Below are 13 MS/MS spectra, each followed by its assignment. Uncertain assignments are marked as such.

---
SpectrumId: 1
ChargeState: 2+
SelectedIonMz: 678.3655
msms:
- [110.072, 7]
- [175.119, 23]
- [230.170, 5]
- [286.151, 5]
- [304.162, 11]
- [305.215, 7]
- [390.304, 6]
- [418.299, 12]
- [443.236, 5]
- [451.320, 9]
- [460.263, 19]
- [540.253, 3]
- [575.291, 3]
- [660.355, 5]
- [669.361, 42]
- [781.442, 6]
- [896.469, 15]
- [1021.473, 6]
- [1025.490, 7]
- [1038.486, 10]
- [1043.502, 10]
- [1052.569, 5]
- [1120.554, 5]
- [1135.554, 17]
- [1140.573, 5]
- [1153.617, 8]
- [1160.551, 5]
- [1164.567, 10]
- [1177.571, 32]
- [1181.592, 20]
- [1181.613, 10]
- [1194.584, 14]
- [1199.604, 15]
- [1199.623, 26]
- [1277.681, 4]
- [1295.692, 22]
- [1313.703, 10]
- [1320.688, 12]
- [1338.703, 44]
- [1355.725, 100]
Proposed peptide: [TMTpro]-ISFEDRER (0.95)
Chemical formula: C52[13C]7H95N15[15N]2O19; Protein: Nexilin (NEXN, A0A9F2NHB9); Organism: Python bivittatus; Precursor neutral mass: 1354.716 Da; Stretches of unproven order: S2-E4
What each peak is: 1355.725 prec, 669.361 prec-H2O++, 175.119 y_1, 460.263 y_3, 896.469 b_5, 418.299 b_1, 304.162 y_2, 1181.613 b_7, 1153.617 a_7, 305.215 cleaved tag, 781.442 b_4, 390.304 a_1, 1052.569 b_6, 443.236 y_3-NH3, 286.151 y_2-H2O, 575.291 y_4

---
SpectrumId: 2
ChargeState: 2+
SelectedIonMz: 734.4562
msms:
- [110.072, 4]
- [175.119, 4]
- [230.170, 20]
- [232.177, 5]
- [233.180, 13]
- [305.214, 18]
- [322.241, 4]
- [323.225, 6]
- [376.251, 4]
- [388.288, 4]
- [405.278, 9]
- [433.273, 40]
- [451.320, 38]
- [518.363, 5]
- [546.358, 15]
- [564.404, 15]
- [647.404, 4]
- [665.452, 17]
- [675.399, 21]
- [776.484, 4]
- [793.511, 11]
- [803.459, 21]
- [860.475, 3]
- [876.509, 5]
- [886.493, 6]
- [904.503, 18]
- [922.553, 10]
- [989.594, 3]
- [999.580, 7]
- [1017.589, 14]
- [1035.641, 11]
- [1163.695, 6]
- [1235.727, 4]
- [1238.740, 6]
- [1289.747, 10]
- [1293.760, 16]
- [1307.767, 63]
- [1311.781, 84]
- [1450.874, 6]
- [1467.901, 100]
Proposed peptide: [TMTpro]-QLEQTLK[TMTpro] (0.98)
Chemical formula: C53[13C]14H116N12[15N]4O19; Precursor neutral mass: 1466.898 Da; Stretches of unproven order: none
What each peak is: 1467.901 prec, 433.273 b_1, 451.320 y_1, 675.399 b_3, 803.459 b_4, 904.503 b_5, 305.214 cleaved tag, 665.452 y_3, 546.358 b_2, 564.404 y_2, 1017.589 b_6, 793.511 y_4, 1035.641 y_6, 922.553 y_5, 405.278 a_1, 999.580 b_6-H2O, 886.493 b_5-H2O, 876.509 a_5, 518.363 a_2, 647.404 a_3, 776.484 y_4-NH3, 989.594 a_6

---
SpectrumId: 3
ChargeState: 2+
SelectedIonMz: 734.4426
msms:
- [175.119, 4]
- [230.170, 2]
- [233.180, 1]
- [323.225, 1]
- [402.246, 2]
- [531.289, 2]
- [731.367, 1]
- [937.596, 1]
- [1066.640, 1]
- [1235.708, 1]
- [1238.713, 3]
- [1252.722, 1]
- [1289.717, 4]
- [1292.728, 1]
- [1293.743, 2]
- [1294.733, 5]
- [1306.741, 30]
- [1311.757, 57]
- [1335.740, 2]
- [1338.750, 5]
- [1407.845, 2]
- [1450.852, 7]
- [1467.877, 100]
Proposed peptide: [TMTpro]-K[TMTpro]AEEINR (0.90)
Chemical formula: C51[13C]14H112N14[15N]4O19; Protein: Scaffold protein ILK (ILK, A0A9F2R9U8); Organism: Python bivittatus; Precursor neutral mass: 1466.871 Da; Stretches of unproven order: A2-E3, I5-N6
What each peak is: 1467.877 prec, 175.119 y_1, 531.289 y_4, 402.246 y_3, 1066.640 b_4, 731.367 y_6, 937.596 b_3

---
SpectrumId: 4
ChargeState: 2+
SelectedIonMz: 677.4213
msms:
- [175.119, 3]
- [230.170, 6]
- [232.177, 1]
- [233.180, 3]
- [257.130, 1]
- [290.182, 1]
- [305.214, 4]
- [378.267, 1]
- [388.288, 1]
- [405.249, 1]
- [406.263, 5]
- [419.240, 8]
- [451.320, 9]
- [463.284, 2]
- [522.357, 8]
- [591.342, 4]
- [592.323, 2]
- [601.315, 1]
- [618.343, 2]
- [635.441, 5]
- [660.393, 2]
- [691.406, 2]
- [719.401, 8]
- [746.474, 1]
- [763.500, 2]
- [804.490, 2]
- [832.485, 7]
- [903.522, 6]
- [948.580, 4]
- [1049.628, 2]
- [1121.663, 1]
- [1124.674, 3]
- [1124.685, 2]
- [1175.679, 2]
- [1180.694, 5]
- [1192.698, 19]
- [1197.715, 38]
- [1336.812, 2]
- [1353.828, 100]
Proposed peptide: [TMTpro]-TGQQLAK[TMTpro] (0.95)
Chemical formula: C47[13C]14H106N12[15N]4O17; Protein: 17S U2 SnRNP complex component HTATSF1 (HTATSF1, A0A9F2KW90); Organism: Python bivittatus; Precursor neutral mass: 1352.828 Da; Stretches of unproven order: none
What each peak is: 1353.828 prec, 451.320 y_1, 719.401 b_4, 522.357 y_2, 832.485 b_5, 903.522 b_6, 406.263 b_1, 635.441 y_3, 591.342 b_3, 948.580 y_6, 305.214 cleaved tag, 763.500 y_4, 463.284 b_2, 804.490 a_5, 691.406 a_4, 378.267 a_1, 746.474 y_4-NH3

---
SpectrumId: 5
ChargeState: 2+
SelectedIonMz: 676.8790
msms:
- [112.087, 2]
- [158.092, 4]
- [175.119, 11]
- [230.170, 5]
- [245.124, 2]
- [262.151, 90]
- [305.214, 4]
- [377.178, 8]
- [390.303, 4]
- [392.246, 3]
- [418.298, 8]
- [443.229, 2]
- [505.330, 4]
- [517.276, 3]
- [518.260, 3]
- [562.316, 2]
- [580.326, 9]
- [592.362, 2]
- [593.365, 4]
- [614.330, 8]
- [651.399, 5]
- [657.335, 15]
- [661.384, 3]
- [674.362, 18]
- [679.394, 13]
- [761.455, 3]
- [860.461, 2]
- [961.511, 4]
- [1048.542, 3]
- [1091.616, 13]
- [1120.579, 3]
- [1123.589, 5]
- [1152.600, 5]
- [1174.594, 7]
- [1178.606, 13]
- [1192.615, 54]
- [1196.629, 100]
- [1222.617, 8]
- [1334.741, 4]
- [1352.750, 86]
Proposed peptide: [TMTpro]-STSVPPFTGR (0.95)
Chemical formula: C54[13C]7H98N14[15N]2O18; Protein: PDZ and LIM domain protein 5-like (LOC103062788, A0A9F2WB60); Organism: Python bivittatus; Precursor neutral mass: 1351.743 Da; Stretches of unproven order: P5-G9
What each peak is: 1352.750 prec, 674.362 y_6, 657.335 y_6-NH3, 679.394 b_4, 175.119 y_1, 580.326 b_3, 651.399 a_4, 305.214 cleaved tag, 158.092 y_1-NH3, 961.511 y_9, 392.246 b_1, 661.384 b_4-H2O, 562.316 b_3-H2O, 860.461 y_8, 112.087 immonium R-NH3

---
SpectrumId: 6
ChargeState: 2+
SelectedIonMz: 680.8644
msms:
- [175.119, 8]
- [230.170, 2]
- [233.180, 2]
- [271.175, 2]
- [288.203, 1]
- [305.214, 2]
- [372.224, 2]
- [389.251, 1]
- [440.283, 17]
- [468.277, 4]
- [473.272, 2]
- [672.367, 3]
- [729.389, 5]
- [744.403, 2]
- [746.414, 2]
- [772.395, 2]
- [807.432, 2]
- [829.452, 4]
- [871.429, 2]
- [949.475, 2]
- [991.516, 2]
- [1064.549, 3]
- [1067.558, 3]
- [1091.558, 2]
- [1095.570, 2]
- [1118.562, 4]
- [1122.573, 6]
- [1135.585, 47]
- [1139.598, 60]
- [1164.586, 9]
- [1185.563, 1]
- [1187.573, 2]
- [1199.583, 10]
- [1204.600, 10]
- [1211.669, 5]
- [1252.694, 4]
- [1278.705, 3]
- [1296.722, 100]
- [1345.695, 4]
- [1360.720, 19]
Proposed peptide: [TMTpro]-YM[Oxidation]QQTTLR (0.90)
Chemical formula: C52[13C]7H98N14[15N]2O18S; Protein: Cadherin-2 (CDH2, A0A9F2WDX5); Organism: Python bivittatus; Precursor neutral mass: 1359.714 Da; Stretches of unproven order: none
What each peak is: 1360.720 prec, 440.283 a_1, 175.119 y_1, 729.389 y_6-NH3, 468.277 b_1, 829.452 y_7-CH4SO, 305.214 cleaved tag, 807.432 b_4-CH4SO, 271.175 y_2-NH3, 746.414 y_6, 871.429 b_4, 372.224 y_3-NH3, 473.272 y_4-NH3, 389.251 y_3, 288.203 y_2

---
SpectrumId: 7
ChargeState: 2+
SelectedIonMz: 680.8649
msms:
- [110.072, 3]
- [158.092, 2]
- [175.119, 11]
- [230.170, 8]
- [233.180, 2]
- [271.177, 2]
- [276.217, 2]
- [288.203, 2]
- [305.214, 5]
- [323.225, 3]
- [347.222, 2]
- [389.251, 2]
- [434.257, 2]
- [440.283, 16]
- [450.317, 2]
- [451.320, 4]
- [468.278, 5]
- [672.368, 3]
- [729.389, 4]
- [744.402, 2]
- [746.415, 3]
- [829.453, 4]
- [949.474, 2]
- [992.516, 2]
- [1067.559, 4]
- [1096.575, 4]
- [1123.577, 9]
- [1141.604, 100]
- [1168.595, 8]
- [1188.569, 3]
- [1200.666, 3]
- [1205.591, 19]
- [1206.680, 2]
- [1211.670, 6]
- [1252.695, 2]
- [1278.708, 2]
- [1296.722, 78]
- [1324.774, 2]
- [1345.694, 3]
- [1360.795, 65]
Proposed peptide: [TMTpro]-YM[Oxidation]QQTTLR (0.90)
Chemical formula: C52[13C]7H98N14[15N]2O18S; Protein: Cadherin-2 (CDH2, A0A9F2WDX5); Organism: Python bivittatus; Precursor neutral mass: 1359.715 Da; Stretches of unproven order: Q3-T5
What each peak is: 440.283 a_1, 175.119 y_1, 1168.595 b_7-H2O, 305.214 cleaved tag, 468.278 b_1, 829.453 y_7-CH4SO, 729.389 y_6-NH3, 746.415 y_6, 271.177 y_2-NH3, 158.092 y_1-NH3, 389.251 y_3, 288.203 y_2

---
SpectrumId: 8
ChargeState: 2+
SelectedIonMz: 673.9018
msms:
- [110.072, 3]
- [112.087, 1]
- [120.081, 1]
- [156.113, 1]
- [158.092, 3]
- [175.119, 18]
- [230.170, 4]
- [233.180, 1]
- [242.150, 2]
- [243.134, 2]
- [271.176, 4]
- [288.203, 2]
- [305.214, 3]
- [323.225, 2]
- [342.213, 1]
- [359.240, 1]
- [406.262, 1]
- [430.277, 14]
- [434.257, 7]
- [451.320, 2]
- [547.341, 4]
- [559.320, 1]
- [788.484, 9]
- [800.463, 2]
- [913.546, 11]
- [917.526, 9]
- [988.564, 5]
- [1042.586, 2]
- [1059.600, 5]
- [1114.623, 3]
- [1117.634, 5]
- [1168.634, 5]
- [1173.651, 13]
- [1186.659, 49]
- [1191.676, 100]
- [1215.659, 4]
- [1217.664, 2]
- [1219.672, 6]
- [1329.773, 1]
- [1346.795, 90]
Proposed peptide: [TMTpro]-ELQLEAALR (0.98)
Chemical formula: C53[13C]7H104N14[15N]2O18; Protein: Ethylmalonyl-CoA decarboxylase (ECHDC1, A0A9F5J073); Organism: Python bivittatus; Precursor neutral mass: 1345.789 Da; Stretches of unproven order: Q3-L4
What each peak is: 1346.795 prec, 175.119 y_1, 430.277 y_4, 913.546 y_8, 788.484 b_4, 917.526 b_5, 434.257 b_1, 1059.600 b_7, 988.564 b_6, 547.341 b_2, 271.176 y_2-NH3, 158.092 y_1-NH3, 305.214 cleaved tag, 800.463 y_7, 288.203 y_2, 112.087 immonium R-NH3, 559.320 y_5, 406.262 a_1, 342.213 y_3-NH3, 359.240 y_3

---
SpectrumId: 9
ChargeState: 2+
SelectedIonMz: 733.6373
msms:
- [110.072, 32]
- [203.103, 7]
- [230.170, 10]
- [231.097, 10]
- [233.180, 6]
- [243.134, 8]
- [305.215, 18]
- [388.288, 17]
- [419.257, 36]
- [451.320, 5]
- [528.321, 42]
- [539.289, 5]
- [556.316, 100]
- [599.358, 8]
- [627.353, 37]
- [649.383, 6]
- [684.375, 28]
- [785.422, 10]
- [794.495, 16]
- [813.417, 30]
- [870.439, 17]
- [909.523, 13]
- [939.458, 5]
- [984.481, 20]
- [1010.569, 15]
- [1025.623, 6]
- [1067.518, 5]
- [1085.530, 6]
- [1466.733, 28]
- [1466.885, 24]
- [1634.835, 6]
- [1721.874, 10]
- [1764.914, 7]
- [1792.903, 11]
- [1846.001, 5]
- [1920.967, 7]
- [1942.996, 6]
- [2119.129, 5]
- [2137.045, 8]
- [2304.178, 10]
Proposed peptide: not identified
Precursor neutral mass: 1465.260 Da

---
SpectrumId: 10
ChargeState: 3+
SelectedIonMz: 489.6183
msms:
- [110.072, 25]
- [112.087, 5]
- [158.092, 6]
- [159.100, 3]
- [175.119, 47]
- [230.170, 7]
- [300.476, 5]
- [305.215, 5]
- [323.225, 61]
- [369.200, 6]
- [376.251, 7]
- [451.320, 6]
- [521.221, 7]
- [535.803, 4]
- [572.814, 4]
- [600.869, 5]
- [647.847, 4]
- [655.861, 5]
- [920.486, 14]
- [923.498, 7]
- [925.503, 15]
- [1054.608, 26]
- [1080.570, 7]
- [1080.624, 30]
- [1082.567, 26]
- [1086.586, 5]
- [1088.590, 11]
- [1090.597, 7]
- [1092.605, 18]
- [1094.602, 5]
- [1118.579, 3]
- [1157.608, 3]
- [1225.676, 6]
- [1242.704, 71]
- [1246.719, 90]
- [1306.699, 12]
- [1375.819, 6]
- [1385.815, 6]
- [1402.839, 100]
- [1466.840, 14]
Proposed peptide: none found
Precursor neutral mass: 1465.833 Da

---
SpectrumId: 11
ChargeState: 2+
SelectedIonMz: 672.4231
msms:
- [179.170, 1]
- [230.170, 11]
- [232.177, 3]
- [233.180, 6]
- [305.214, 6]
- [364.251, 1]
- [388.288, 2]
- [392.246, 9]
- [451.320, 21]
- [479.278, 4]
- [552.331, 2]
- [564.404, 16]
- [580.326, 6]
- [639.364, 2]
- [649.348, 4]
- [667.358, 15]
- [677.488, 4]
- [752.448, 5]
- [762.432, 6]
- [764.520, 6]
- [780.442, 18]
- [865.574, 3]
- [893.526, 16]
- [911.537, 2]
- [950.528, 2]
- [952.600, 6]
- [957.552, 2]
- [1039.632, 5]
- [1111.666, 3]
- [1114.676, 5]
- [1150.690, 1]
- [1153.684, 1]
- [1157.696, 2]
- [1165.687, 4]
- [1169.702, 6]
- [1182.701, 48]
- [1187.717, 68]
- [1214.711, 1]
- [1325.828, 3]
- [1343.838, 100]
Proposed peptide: [TMTpro]-SSTSILK[TMTpro] (0.95)
Chemical formula: C47[13C]14H108N10[15N]4O18; Protein: Cadherin-2 (CDH2, A0A9F2WDX5); Organism: Python bivittatus; Precursor neutral mass: 1342.832 Da; Stretches of unproven order: none
What each peak is: 1343.838 prec, 451.320 y_1, 780.442 b_5, 893.526 b_6, 564.404 y_2, 667.358 b_4, 392.246 b_1, 305.214 cleaved tag, 762.432 b_5-H2O, 764.520 y_4, 952.600 y_6, 580.326 b_3, 752.448 a_5, 677.488 y_3, 649.348 b_4-H2O, 479.278 b_2, 865.574 y_5, 552.331 a_3, 639.364 a_4, 364.251 a_1

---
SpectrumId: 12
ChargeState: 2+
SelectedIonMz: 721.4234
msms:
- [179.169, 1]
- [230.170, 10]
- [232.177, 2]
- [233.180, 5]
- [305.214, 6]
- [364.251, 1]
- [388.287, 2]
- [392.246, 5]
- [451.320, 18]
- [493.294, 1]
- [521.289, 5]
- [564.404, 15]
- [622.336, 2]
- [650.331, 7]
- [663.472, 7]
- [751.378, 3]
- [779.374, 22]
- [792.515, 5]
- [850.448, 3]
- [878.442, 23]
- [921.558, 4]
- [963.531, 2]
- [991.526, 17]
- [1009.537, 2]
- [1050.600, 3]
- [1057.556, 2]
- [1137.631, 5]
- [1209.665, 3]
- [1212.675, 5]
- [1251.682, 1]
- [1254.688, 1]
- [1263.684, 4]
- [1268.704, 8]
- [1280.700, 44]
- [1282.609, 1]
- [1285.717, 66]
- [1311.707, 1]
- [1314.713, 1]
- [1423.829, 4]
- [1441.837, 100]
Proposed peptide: [TMTpro]-SEEEVLK[TMTpro] (0.95)
Chemical formula: C51[13C]14H110N10[15N]4O21; Protein: WD repeat-containing protein 1 (WDR1, A0A9F3QVT1); Organism: Python bivittatus; Precursor neutral mass: 1440.832 Da; Stretches of unproven order: none
What each peak is: 1441.837 prec, 878.442 b_5, 779.374 b_4, 451.320 y_1, 991.526 b_6, 564.404 y_2, 663.472 y_3, 650.331 b_3, 305.214 cleaved tag, 392.246 b_1, 521.289 b_2, 792.515 y_4, 921.558 y_5, 751.378 a_4, 850.448 a_5, 1050.600 y_6, 622.336 a_3, 963.531 a_6, 493.294 a_2, 364.251 a_1

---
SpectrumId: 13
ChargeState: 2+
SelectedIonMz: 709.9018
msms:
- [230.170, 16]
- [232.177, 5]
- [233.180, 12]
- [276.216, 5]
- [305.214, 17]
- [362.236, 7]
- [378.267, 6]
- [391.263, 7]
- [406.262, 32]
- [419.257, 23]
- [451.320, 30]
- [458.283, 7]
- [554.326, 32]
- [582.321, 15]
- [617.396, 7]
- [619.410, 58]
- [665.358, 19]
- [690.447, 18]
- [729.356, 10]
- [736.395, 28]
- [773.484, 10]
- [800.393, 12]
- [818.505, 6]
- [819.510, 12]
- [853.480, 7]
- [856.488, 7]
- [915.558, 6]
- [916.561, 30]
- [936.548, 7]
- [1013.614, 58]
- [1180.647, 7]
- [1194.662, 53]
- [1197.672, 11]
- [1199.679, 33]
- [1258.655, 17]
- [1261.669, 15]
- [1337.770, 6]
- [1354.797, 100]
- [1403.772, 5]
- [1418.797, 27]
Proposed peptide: [TMTpro]-NYM[Oxidation]APAK[TMTpro] (0.95)
Chemical formula: C51[13C]14H105N11[15N]4O17S; Protein: Leucine--tRNA ligase, cytoplasmic (LARS, A0A9F2WH84); Organism: Python bivittatus; Precursor neutral mass: 1417.789 Da; Stretches of unproven order: P5-A6
What each peak is: 619.410 y_3, 554.326 a_2, 451.320 y_1, 736.395 b_4-CH4SO, 1418.797 prec, 419.257 b_1, 665.358 b_3-CH4SO, 690.447 y_4, 305.214 cleaved tag, 582.321 b_2, 800.393 b_4, 729.356 b_3, 773.484 y_5-CH4SO, 936.548 y_6-CH4SO, 391.263 a_1

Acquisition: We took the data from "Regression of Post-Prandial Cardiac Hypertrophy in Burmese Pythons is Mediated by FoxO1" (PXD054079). Taxon: Python bivittatus. The proteins had been digested by trypsin. The instrument was Q Exactive HF-X. These are deconvoluted peaks, so an ion of higher charge, the precursor included, can appear at its 1+ m/z.